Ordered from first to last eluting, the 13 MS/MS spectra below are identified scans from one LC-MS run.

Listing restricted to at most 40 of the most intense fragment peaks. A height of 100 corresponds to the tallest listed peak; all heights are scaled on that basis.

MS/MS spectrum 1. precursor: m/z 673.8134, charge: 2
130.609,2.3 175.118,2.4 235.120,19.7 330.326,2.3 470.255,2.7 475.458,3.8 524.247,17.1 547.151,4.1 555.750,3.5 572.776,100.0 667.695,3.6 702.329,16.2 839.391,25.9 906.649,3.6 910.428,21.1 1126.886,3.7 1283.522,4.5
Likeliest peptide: MAPHAHHMGTTR 0.99
Theoretical neutral mass: 1345.6132 Da
Bond coverage: 6 of 11
Species: Pseudomonas putida
Neutral mass: 1345.612 Da
Peak labels: 572.78 -> y10^2+; 839.39 -> y7; 910.43 -> y8; 235.12 -> int(PH); 524.25 -> y9^2+; 702.33 -> y6; 175.12 -> y1

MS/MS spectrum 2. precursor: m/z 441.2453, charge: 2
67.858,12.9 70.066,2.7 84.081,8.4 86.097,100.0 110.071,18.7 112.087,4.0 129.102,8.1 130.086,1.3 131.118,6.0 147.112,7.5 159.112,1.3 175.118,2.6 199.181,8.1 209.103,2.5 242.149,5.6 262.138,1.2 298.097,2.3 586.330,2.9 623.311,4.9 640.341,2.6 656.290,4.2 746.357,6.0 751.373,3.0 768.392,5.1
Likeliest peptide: IQQHLDK 0.95
Theoretical neutral mass: 880.4767 Da
Bond coverage: 4 of 6
Species: Pseudomonas putida
Neutral mass: 880.476 Da
Peak labels: 86.10 -> immonium L/I; 110.07 -> immonium H; 84.08 -> immonium K-NH3; 129.10 -> y1-H2O; 147.11 -> y1; 242.15 -> b2; 768.39 -> y6; 623.31 -> y5-NH3; 751.37 -> y6-NH3; 640.34 -> y5; 130.09 -> y1-NH3; 262.14 -> y2

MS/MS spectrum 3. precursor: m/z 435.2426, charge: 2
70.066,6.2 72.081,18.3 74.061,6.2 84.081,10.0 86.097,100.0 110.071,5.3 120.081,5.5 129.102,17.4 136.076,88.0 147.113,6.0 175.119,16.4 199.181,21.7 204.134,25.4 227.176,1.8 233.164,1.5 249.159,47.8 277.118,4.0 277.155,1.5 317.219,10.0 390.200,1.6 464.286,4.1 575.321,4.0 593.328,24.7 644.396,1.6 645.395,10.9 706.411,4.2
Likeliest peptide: YIEFIGK 0.99
Theoretical neutral mass: 868.4695 Da
Bond coverage: 6 of 6
Species: Pseudomonas putida
Neutral mass: 868.471 Da
Peak labels: 86.10 -> immonium L/I; 136.08 -> immonium Y; 249.16 -> a2; 204.13 -> y2; 593.33 -> y5; 129.10 -> y1-H2O; 317.22 -> y3; 84.08 -> immonium K-NH3; 147.11 -> y1; 120.08 -> immonium F; 706.41 -> y6; 464.29 -> y4; 277.12 -> int(EF); 575.32 -> y5-H2O; 390.20 -> int(IEF); 277.16 -> b2

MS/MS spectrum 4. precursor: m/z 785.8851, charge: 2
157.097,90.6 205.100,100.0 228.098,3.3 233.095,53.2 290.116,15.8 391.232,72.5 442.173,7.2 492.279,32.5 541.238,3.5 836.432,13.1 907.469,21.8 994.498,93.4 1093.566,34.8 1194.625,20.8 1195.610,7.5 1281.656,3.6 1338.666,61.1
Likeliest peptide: TMGSTVSAC[Carbamidomethyl]LATPFK 0.99
Theoretical neutral mass: 1569.7531 Da
Bond coverage: 9 of 14
Species: Pseudomonas putida
Neutral mass: 1569.756 Da
Peak labels: 205.10 -> a2; 994.50 -> y9; 391.23 -> y3; 1338.67 -> y13; 233.10 -> b2; 1093.57 -> y10; 492.28 -> y4; 907.47 -> y8; 1194.63 -> y11; 290.12 -> b3; 836.43 -> y7; 1281.66 -> y12

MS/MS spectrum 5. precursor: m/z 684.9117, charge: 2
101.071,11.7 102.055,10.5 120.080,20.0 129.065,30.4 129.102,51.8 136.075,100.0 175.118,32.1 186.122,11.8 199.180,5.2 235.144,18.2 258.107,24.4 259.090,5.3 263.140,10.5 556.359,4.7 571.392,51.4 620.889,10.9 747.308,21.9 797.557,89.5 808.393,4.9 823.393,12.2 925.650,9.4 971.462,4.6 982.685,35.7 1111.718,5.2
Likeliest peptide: GAEEGKLIALIVR 0.99
Theoretical neutral mass: 1367.8136 Da
Bond coverage: 7 of 12
Species: Pseudomonas putida
Neutral mass: 1367.809 Da
Peak labels: 797.56 -> y7; 571.39 -> y5; 982.69 -> y9; 175.12 -> y1; 129.07 -> b2; 258.11 -> b3; 186.12 -> int(GK); 101.07 -> a2; 620.89 -> y11^2+; 102.06 -> immonium E; 925.65 -> y8; 259.09 -> int(EE); 1111.72 -> y10; 556.36 -> y10^2+

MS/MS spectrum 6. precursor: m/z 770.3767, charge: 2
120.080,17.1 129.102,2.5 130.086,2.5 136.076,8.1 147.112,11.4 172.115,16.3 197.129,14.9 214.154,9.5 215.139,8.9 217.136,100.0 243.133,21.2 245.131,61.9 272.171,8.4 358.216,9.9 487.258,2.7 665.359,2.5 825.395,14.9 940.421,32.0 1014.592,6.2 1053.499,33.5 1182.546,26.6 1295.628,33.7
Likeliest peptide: MILELDC[Carbamidomethyl]GNSFIK 0.99
Theoretical neutral mass: 1538.7473 Da
Bond coverage: 7 of 12
Species: Pseudomonas putida
Neutral mass: 1538.739 Da
Peak labels: 217.14 -> a2; 245.13 -> b2; 1295.63 -> y11; 1053.50 -> y9; 940.42 -> y8; 1182.55 -> y10; 243.13 -> int(LE); 120.08 -> immonium F; 825.40 -> y7; 147.11 -> y1; 358.22 -> b3; 215.14 -> int(LE-CO); 487.26 -> b4; 130.09 -> y1-NH3; 665.36 -> y6; 129.10 -> y1-H2O

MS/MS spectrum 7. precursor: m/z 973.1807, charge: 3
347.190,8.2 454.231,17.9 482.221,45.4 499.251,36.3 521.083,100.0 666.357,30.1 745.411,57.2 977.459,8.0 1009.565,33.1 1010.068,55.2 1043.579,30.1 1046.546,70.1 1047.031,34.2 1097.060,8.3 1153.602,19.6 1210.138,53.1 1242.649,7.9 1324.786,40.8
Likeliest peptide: GLDNVILTPHIGGSTAEAQANIGLEVAEK 0.90
Theoretical neutral mass: 2916.5193 Da
Bond coverage: 8 of 28
Species: Pseudomonas putida
Neutral mass: 2916.520 Da
Peak labels: 1046.55 -> y21^2+; 745.41 -> y7; 1210.14 -> y24^2+; 482.22 -> b5-NH3; 499.25 -> b5; 1043.58 -> y10; 1153.60 -> y23^2+; 1097.06 -> y22^2+; 347.19 -> y3; 1242.65 -> y12

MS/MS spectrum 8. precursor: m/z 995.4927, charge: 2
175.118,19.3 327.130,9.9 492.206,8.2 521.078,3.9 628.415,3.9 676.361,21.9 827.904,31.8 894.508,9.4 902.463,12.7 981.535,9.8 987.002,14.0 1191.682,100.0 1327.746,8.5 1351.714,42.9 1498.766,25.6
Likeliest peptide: ADSAFFC[Carbamidomethyl]PLSHEGILAVR 0.90
Theoretical neutral mass: 1988.9778 Da
Bond coverage: 8 of 17
Species: Pseudomonas putida
Neutral mass: 1988.971 Da
Peak labels: 1191.68 -> y11; 1351.71 -> y12; 1498.77 -> y13; 676.36 -> y12^2+; 175.12 -> y1; 902.46 -> y16^2+; 327.13 -> b4-H2O; 981.54 -> y9; 894.51 -> y8; 492.21 -> b5; 628.42 -> y6

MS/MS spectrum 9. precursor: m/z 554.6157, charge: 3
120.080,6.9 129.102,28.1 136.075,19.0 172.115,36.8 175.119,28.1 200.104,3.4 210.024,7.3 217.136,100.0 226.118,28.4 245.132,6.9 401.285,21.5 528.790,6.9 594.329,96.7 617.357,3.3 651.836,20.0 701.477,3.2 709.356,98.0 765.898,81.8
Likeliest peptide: MLDDLRWDTDLIR 0.99
Theoretical neutral mass: 1660.8243 Da
Bond coverage: 7 of 12
Species: Pseudomonas putida
Neutral mass: 1660.825 Da
Peak labels: 217.14 -> a2; 709.36 -> y11^2+; 594.33 -> y9^2+; 765.90 -> y12^2+; 175.12 -> y1; 401.29 -> y3; 651.84 -> y10^2+; 245.13 -> b2; 617.36 -> y5

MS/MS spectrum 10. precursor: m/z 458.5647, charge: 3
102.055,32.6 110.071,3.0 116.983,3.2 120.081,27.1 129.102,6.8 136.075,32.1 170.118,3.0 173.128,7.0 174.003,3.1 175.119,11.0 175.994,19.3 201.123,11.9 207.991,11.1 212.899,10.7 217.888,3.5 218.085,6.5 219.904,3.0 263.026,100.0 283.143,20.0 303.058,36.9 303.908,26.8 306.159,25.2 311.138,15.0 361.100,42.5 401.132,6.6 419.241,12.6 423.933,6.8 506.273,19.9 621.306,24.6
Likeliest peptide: FYLSLEDSLMR 0.99
Theoretical neutral mass: 1372.6697 Da
Bond coverage: 6 of 10
Species: Pseudomonas putida
Neutral mass: 1372.672 Da
Peak labels: 102.06 -> immonium E; 136.08 -> immonium Y; 120.08 -> immonium F; 306.16 -> y2; 621.31 -> y5; 283.14 -> a2; 506.27 -> y4; 311.14 -> b2; 419.24 -> y3; 175.12 -> y1

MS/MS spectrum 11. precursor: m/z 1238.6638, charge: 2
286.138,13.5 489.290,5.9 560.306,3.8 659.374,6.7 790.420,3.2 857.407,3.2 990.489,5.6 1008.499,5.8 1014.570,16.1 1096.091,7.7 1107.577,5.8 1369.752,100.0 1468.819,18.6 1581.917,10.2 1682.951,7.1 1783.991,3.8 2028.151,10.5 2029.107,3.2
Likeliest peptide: VADYPFTTLVPNLGVVSVDRWK 0.90
Theoretical neutral mass: 2475.3162 Da
Bond coverage: 9 of 21
Species: Pseudomonas putida
Neutral mass: 2475.313 Da
Peak labels: 1369.75 -> y12; 1468.82 -> y13; 1014.57 -> y18^2+; 286.14 -> b3; 2028.15 -> y18; 1581.92 -> y14; 1096.09 -> y19^2+; 1682.95 -> y15; 659.37 -> int(PFTTLV); 489.29 -> y3; 1008.50 -> b9; 1107.58 -> b10; 990.49 -> b9-H2O; 1783.99 -> y16; 560.31 -> int(PFTTL); 790.42 -> y6

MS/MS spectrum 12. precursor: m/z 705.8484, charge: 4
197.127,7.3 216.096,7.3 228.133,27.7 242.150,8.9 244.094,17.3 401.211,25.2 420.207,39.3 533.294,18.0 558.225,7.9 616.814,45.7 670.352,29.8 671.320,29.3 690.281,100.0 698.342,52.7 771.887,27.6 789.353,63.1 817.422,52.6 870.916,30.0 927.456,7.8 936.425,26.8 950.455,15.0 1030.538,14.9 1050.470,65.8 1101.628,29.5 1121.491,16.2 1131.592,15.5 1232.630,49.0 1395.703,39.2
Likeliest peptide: ALGYSTEEVLNTFYTTNVFHISGEK 0.90
Theoretical neutral mass: 2819.3654 Da
Bond coverage: 11 of 24
Species: Pseudomonas putida
Neutral mass: 2819.364 Da
Peak labels: 698.34 -> y12^2+; 817.42 -> y7; 1232.63 -> y11; 616.81 -> y11^2+; 420.21 -> y4; 1395.70 -> y12; 870.92 -> y15-NH3^2+; 670.35 -> y6; 228.13 -> int(LN); 771.89 -> y13^2+; 533.29 -> y5; 1131.59 -> y10; 950.46 -> b9; 1030.54 -> y9; 242.15 -> b3; 927.46 -> y16-NH3^2+
Probably co-isolated: DQWQILNVANFVC[Carbamidomethyl]EPER, charge 3, m/z 706.67; its peaks: 244.09 -> b2; 671.32 -> b5; 789.35 -> y6; 936.43 -> y7; 1050.47 -> y8

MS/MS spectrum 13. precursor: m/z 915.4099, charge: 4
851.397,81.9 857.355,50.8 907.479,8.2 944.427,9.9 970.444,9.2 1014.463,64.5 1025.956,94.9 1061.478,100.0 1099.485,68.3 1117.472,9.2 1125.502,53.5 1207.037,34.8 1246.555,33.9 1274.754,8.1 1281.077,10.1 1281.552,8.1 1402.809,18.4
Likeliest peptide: HNPEFTMLEFYQAYADYRDNMDLTEELFR 0.90
Theoretical neutral mass: 3657.6181 Da
Bond coverage: 10 of 28
Species: Pseudomonas putida
Neutral mass: 3657.610 Da
Peak labels: 1061.48 -> y17^2+; 1025.96 -> y16^2+; 851.40 -> y13^2+; 1099.49 -> b9; 1125.50 -> y18^2+; 857.36 -> b7; 1207.04 -> y19^2+; 1246.56 -> b10; 944.43 -> y15^2+; 970.44 -> b8; 907.48 -> y7

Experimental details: The specimen is from Pseudomonas putida KT2440. Sample conditions: strain: PaW85 (KT2440 isogenic); material: whole cells; genotype: wild type; medium: M9 glucose + casamino acids; time: mid-log phase. The proteins were cleaved with trypsin. Spectra were acquired on LTQ Orbitrap XL.